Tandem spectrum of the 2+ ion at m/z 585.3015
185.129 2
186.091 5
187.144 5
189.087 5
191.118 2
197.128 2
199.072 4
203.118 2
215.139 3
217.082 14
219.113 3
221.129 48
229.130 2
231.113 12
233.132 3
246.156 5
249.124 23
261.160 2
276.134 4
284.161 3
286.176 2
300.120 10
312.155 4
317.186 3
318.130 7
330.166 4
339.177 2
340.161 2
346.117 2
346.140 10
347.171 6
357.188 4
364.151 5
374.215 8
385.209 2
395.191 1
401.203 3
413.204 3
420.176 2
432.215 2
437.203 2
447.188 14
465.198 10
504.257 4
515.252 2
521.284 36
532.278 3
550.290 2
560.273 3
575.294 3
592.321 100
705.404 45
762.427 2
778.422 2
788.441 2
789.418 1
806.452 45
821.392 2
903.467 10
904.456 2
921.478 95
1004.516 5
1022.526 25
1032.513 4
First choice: FTDTIAFQAR (high)
Elemental formula: C53H80N14O16
Monoisotopic mass: 1168.5877 Da
Share of listed intensity explained: 92%
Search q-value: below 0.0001
Protein: Chlorosome envelope protein X (csmX, Q8KEN5)
Species: Chlorobaculum tepidum
Order taken from the database: A9-R10
Assigned peaks:
185.129 2 int(IA)
186.091 5 none
187.144 5 int(TI-CO)
189.087 5 int(TD-CO)
191.118 2 int(AF-CO)
197.128 2 int(TI-H2O)
199.072 4 int(TD-H2O)
203.118 2 none
215.139 3 int(TI)
217.082 14 int(TD)
219.113 3 int(AF)
221.129 48 a2
229.130 2 y2-NH3
231.113 12 b2-H2O
233.132 3 none
246.156 5 y2
249.124 23 b2
261.160 2 none
276.134 4 int(FQ)
284.161 3 none
286.176 2 int(TIA)
300.120 10 int(TDT-H2O)
312.155 4 int(DTI-H2O)
317.186 3 none
318.130 7 int(TDT)
330.166 4 int(DTI)
339.177 2 none
340.161 2 none
346.117 2 none
346.140 10 b3-H2O
347.171 6 int(AFQ)
357.188 4 y3-NH3
364.151 5 b3
374.215 8 y3
385.209 2 none
395.191 1 none
401.203 3 int(DTIA)
413.204 3 none
420.176 2 none
432.215 2 none
437.203 2 a4
447.188 14 b4-H2O
465.198 10 b4
504.257 4 y4-NH3
515.252 2 none
521.284 36 y4
532.278 3 none
550.290 2 none
560.273 3 b5-H2O
575.294 3 y5-NH3
592.321 100 y5
705.404 45 y6
762.427 2 none
778.422 2 none
788.441 2 y7-H2O
789.418 1 none
806.452 45 y7
821.392 2 none
903.467 10 y8-H2O
904.456 2 y8-NH3
921.478 95 y8
1004.516 5 y9-H2O
1022.526 25 y9
1032.513 4 none

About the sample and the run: Sample source (organism): Chlorobaculum tepidum TLS. The peptides result from digestion with trypsin. Fragmentation method: HCD.